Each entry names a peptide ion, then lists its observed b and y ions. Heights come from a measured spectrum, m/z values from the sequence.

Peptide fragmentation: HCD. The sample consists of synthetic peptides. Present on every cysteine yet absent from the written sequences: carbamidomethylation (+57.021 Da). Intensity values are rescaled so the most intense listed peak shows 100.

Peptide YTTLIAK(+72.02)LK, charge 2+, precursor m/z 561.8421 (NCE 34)
147.113 13 y1
260.197 19 y2
265.118 37 b2
322.721 2 y5++
366.166 4 b3
432.247 10 b7++
460.313 32 y3
479.250 2 b4
531.350 78 y4
644.434 100 y5
757.518 50 y6
858.566 97 y7
959.614 27 y8

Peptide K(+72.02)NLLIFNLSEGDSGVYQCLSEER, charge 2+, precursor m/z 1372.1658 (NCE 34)
175.119 23 y1
304.162 15 y2
315.166 64 b2
428.250 100 b3
520.236 19 y4
541.334 29 b4
633.320 6 y5
654.419 5 b5
1240.563 7 y10
1499.643 5 y13

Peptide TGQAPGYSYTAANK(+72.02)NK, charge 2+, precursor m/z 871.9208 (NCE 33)
147.113 14 y1
159.076 14 b2
261.156 10 y2
287.135 88 b3
358.172 33 b4
461.272 14 y3
534.770 3 y9++
575.315 24 y4
646.352 27 y5
693.338 30 y12++
717.389 27 y6
728.857 5 y13++
818.437 30 y7
925.405 4 b9
981.500 20 y8
1068.532 49 y9
1231.595 10 y10
1288.617 19 y11
1385.670 100 y12
1456.707 12 y13

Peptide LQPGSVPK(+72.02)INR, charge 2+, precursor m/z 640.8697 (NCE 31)
175.119 4 y1
242.150 39 b2
289.162 2 y2
339.203 1 b3
350.211 7 y5++
399.745 1 y6++
402.246 2 y3
483.256 1 b5
496.792 1 b9++
520.298 56 y9++
553.814 1 b10++
582.325 1 b6
602.362 2 y4
699.415 67 y5
798.483 4 y6
879.493 1 b8
885.515 7 y7
942.537 13 y8
992.578 1 b9
1039.589 100 y9
1167.648 1 y10

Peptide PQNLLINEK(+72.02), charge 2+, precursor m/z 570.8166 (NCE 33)
219.134 3 y1
226.119 100 b2
340.162 12 b3
453.246 6 b4
462.219 16 y3
575.304 27 y4
688.388 17 y5
801.472 8 y6
915.515 60 y7

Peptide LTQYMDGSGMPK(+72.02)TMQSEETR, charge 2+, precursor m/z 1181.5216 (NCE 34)
175.119 9 y1
215.139 4 b2
276.167 12 y2
343.198 9 b3
405.209 5 y3
506.261 7 b4
534.252 4 y4
621.284 11 y5
639.803 2 y10++
749.342 8 y6
880.383 11 y7
953.403 2 b9
981.431 21 y8
1278.599 100 y10
1409.640 9 y11
1466.661 20 y12
1553.693 7 y13
1610.715 16 y14
1725.742 13 y15
1856.782 5 y16

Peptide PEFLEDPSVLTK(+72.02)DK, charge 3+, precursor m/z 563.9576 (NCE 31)
147.113 17 y1
227.103 18 b2
262.140 13 y2
282.155 1 y4++
338.697 7 y5++
374.171 21 b3
388.232 1 y6++
431.748 1 y7++
462.256 18 y3
480.274 6 y8++
487.255 13 b4
563.304 100 y4
616.298 16 b5
676.388 55 y5
714.866 1 b12++
731.325 43 b6
772.380 1 b13++
775.456 14 y6
828.377 1 b7
862.488 9 y7
915.409 13 b8
959.541 3 y8
1014.478 3 b9

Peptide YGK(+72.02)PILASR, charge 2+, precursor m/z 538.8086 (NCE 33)
175.119 21 y1
221.092 3 b2
262.151 2 y2
328.708 4 y6++
333.188 4 y3
421.208 31 b3
428.766 4 y7++
446.272 8 y4
518.261 1 b4
559.356 5 y5
656.409 100 y6
856.525 3 y7
913.547 9 y8

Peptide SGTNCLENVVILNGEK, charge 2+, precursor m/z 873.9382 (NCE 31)
145.061 10 b2
147.113 28 y1
246.108 15 b3
276.155 9 y2
333.177 45 y3
360.151 40 b4
447.220 66 y4
520.182 20 b5
560.304 100 y5
614.351 1 y11++
633.266 6 b6
673.388 94 y6
694.366 1 y12++
751.388 4 y13++
762.309 7 b7
772.456 90 y7
830.422 10 y15++
871.525 29 y8
876.352 7 b8
975.420 20 b9
985.568 50 y9
1074.488 7 b10
1114.610 65 y10
1187.573 1 b11
1227.694 41 y11
1387.725 24 y12
1414.699 16 b13
1471.721 1 b14